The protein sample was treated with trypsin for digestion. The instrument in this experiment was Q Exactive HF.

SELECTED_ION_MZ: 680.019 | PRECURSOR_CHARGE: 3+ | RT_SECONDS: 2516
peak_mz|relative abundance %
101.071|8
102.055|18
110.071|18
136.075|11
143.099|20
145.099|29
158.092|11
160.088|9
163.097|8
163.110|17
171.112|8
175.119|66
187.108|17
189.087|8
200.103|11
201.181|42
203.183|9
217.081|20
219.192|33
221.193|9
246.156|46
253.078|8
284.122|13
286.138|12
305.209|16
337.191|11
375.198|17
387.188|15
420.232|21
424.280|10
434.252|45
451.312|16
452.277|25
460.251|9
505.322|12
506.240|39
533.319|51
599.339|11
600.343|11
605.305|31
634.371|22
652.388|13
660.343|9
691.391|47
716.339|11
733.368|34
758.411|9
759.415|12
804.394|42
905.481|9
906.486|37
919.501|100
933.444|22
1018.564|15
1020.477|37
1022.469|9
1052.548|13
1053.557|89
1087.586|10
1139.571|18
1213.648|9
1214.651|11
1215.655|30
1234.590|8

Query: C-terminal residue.
Arginine, i.e. R.

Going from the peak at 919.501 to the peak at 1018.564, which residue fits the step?
The gap amounts to 99.063; the matching residue is valine (V) at residue mass 99.068.

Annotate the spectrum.
175.119: y1 | 246.156: y2 | 375.198: y3 | 506.240: y4 | 605.305: y5 | 733.368: y6 | 804.394: y7 | 933.444: y8 | 1020.477: y9 | 434.252: b1 | 533.319: b2 | 634.371: b3 | 691.391: b4 | 919.501: b6 | 1018.564: b7 | 158.092: y1-NH3 | 716.339: y6-NH3 | 1087.586: b8-H2O | 505.322: a2 | 171.112: internal GL | 187.108: internal VS | 189.087: internal SE-CO | 200.103: internal AQ | 217.081: internal SE | 286.138: internal GLD | 387.188: internal TGLD | 101.071: immonium Q | 102.055: immonium E

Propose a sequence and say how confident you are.
(itraq8)-EVTGLDVSEAQVMEAR, probability 0.99